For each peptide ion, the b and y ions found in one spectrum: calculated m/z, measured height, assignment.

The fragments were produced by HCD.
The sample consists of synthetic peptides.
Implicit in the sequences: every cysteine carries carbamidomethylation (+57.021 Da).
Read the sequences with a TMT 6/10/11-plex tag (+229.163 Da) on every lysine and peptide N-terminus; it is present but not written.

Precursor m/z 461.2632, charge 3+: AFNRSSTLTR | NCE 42
175.119/999 = y1
276.167/210 = y2
301.207/589 = b1
359.714/100 = b4(2+)
389.251/190 = y3
410.735/30 = y7(2+)
446.746/130 = b6(2+)
448.276/430 = b2
490.298/190 = y4
497.269/300 = b7(2+)
541.291/90 = y9(2+)
553.811/60 = b8(2+)
562.319/170 = b3
577.330/270 = y5
664.362/270 = y6

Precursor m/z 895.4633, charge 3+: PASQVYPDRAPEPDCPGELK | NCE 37
376.276/895 = y1
386.742/45 = y5(2+)
398.260/418 = b2
466.757/45 = y6(2+)
485.292/328 = b3
489.360/581 = y2
572.797/119 = y8(2+)
613.351/626 = b4
618.402/104 = y3
622.335/447 = b9(2+)
657.854/75 = b10(2+)
675.424/194 = y4
685.845/45 = y10(2+)
712.419/716 = b5
721.363/45 = y11(2+)
770.901/492 = b12(2+)
772.477/760 = y5
799.414/641 = y12(2+)
875.482/686 = b6
876.941/999 = b14(2+)
905.454/134 = y14(2+)
932.507/939 = y6
956.957/104 = b15(2+)
986.985/119 = y15(2+)
1036.520/89 = y16(2+)
1087.562/253 = b8
1098.515/119 = b18(2+)
1144.065/60 = y18(2+)
1144.587/492 = y8
1370.682/89 = y10

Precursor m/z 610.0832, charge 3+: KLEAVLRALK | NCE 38
294.218/60 = b1(2+)
376.276/509 = y1
415.281/200 = b3(2+)
450.800/220 = b4(2+)
464.829/90 = y6(2+)
489.360/160 = y2
500.347/999 = y7(2+)
556.876/200 = b6(2+)
560.397/350 = y3
587.428/120 = b1
621.411/180 = y9(2+)
634.926/320 = b7(2+)
670.445/70 = b8(2+)
716.498/70 = y4
726.987/110 = b9(2+)
829.555/410 = b3
900.592/60 = b4
999.688/70 = y7
1128.730/60 = y8

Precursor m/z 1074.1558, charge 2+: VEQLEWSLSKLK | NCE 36
329.239/669 = b1
376.276/709 = y1
458.281/989 = b2
489.360/360 = y2
567.387/110 = y6(2+)
586.340/869 = b3
660.426/160 = y7(2+)
699.424/549 = b4
828.466/999 = b5
829.980/310 = b10(2+)
845.519/170 = y10(2+)
846.618/240 = y3
886.522/280 = b11(2+)
910.040/320 = y11(2+)
933.650/539 = y4
1014.546/360 = b6
1046.734/250 = y5
1101.578/250 = b7
1133.766/649 = y6
1301.694/150 = b9
1319.845/669 = y7
1448.888/360 = y8
1561.972/180 = y9
1690.030/180 = y10
1772.036/120 = b11

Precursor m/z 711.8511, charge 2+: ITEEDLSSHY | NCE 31
319.140/539 = y2
343.254/130 = b1
406.172/170 = y3
444.302/60 = b2
493.204/90 = y4
573.345/120 = b3
606.288/140 = y5
621.314/180 = b9(2+)
702.387/170 = b4
721.315/30 = y6
817.414/999 = b5
850.358/20 = y7
930.498/350 = b6
979.400/10 = y8
1017.530/460 = b7
1080.448/50 = y9
1104.562/529 = b8

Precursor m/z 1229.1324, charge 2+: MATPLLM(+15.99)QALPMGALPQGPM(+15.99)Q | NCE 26
294.112/10 = y2
391.165/110 = y3
432.248/10 = b2
448.186/180 = y4
533.295/60 = b3
576.245/10 = y5
673.297/999 = y6
743.432/20 = b5
786.381/70 = y7
856.516/40 = b6
914.440/20 = y9
1003.552/20 = b7
1131.610/30 = b8
1142.533/270 = y11
1202.647/80 = b9
1255.617/20 = y12
1315.732/430 = b10
1543.825/30 = b12
1671.883/50 = b14
1784.967/170 = b15

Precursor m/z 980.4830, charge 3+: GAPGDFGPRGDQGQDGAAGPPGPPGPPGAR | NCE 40
120.081/40 = immonium F
175.119/250 = y1
246.156/20 = y2
249.145/20 = y5(2+)
287.192/400 = b1
303.178/20 = y3
326.182/50 = y7(2+)
358.229/589 = b2
374.709/120 = y8(2+)
400.230/80 = y4
451.746/50 = y10(2+)
455.282/20 = b3
497.283/220 = y5
500.272/150 = y11(2+)
512.303/50 = b4
528.783/30 = y12(2+)
542.790/60 = b9(2+)
554.305/80 = y6
627.330/989 = b5
628.331/140 = y15(2+)
628.815/390 = b11(2+)
651.357/220 = y7
692.844/60 = b12(2+)
721.355/50 = b13(2+)
748.410/340 = y8
774.398/150 = b6
785.384/70 = b14(2+)
805.432/220 = y9
831.420/240 = b7
842.897/440 = b15(2+)
871.408/150 = b16(2+)
902.484/480 = y10
906.927/200 = b17(2+)
928.438/90 = y21(2+)
942.445/160 = b18(2+)
970.956/370 = b19(2+)
999.537/380 = y11
1019.482/80 = b20(2+)
1055.015/30 = y23(2+)
1056.558/390 = y12
1068.009/20 = b21(2+)
1083.525/50 = y24(2+)
1096.520/110 = b22(2+)
1127.596/230 = y13
1157.060/599 = y25(2+)
1198.633/80 = y14
1214.573/20 = y26(2+)
1222.083/10 = b25(2+)
1243.084/20 = y27(2+)
1255.654/999 = y15
1291.610/130 = y28(2+)
1327.129/20 = y29(2+)
1370.681/110 = y16
1383.165/60 = b29(2+)
1555.761/80 = y18
1569.761/20 = b14
1683.820/90 = y19
1684.788/60 = b15
1855.868/30 = y21

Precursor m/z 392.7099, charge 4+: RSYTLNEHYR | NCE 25
175.119/529 = y1
193.639/50 = b1(2+)
237.155/20 = b2(2+)
238.124/509 = y3(2+)
302.646/60 = y4(2+)
318.687/40 = b3(2+)
338.182/919 = y2
359.667/50 = y5(2+)
369.211/280 = b4(2+)
410.886/140 = b8(3+)
416.209/30 = y6(2+)
425.753/390 = b5(2+)
465.240/70 = b9(3+)
466.733/120 = y7(2+)
475.241/549 = y3
482.774/999 = b6(2+)
547.296/879 = b7(2+)
604.284/130 = y4
615.825/20 = b8(2+)
718.327/100 = y5
831.411/20 = y6
850.498/30 = b5
964.541/40 = b6

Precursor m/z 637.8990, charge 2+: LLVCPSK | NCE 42
343.254/999 = b1
360.699/10 = y4(2+)
376.276/330 = y1
456.338/819 = b2
463.308/120 = y2
555.407/380 = b3
560.361/779 = y3
715.437/160 = b4
720.391/430 = y4
819.460/130 = y5
899.522/20 = b6
932.544/100 = y6

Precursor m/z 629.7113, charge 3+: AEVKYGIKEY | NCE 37
182.081/40 = y1
301.207/440 = b1
430.250/999 = b2
443.792/390 = b4(2+)
525.323/230 = b5(2+)
529.318/450 = b3
553.834/549 = b6(2+)
610.376/370 = b7(2+)
668.382/639 = y3
679.908/300 = y7(2+)
729.442/729 = y8(2+)
781.466/170 = y4
793.963/300 = y9(2+)
838.487/789 = y5
886.576/140 = b4
1001.551/539 = y6
1049.640/50 = b5
1106.661/120 = b6
1219.745/80 = b7
1358.808/40 = y7

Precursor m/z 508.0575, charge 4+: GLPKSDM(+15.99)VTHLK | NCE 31
287.192/10 = b1
313.713/509 = y3(2+)
364.237/220 = y4(2+)
376.276/889 = y1
400.276/110 = b2
413.771/20 = y5(2+)
427.797/230 = b4(2+)
471.313/60 = b5(2+)
487.289/220 = y6(2+)
489.360/999 = y2
514.290/190 = b10(3+)
528.826/809 = b6(2+)
543.985/50 = y10(3+)
551.985/70 = b11(3+)
602.344/420 = b7(2+)
626.419/519 = y3
651.878/350 = b8(2+)
702.402/390 = b9(2+)
727.466/180 = y4
770.932/50 = b10(2+)
826.535/20 = y5